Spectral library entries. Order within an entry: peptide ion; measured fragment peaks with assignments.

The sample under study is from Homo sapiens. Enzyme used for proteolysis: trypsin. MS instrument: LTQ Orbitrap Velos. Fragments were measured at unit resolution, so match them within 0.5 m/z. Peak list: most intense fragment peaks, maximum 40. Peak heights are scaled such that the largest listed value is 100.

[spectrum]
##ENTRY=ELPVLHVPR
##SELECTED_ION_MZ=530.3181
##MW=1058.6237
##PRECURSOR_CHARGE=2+
peak_mz;Int.;assignment
521.23;100.0;parent-H2O^2+
521.75;34.5;
409.18;31.9;y7^2+
512.19;11.5;
465.83;7.8;y8^2+
508.27;6.8;y4
409.71;6.7;
520.68;6.5;
817.47;4.6;y7
513.13;4.6;
502.15;3.8;
522.26;3.7;
518.10;3.6;
515.37;3.5;
474.12;3.4;
509.03;3.1;
272.07;2.9;y2
788.38;2.9;b7
371.14;2.5;y3
621.25;2.4;y5
514.48;2.2;
484.09;2.2;
507.71;2.2;
518.67;2.1;
516.10;2.0;
818.35;2.0;y7 isotope
689.29;1.9;b6
728.43;1.7;
494.14;1.7;
503.13;1.7;
509.96;1.6;
511.30;1.6;
671.22;1.5;
693.04;1.5;
473.01;1.5;
399.24;1.4;
500.32;1.4;
552.27;1.4;b5
520.03;1.4;
504.58;1.3;
Confidence in the match: firm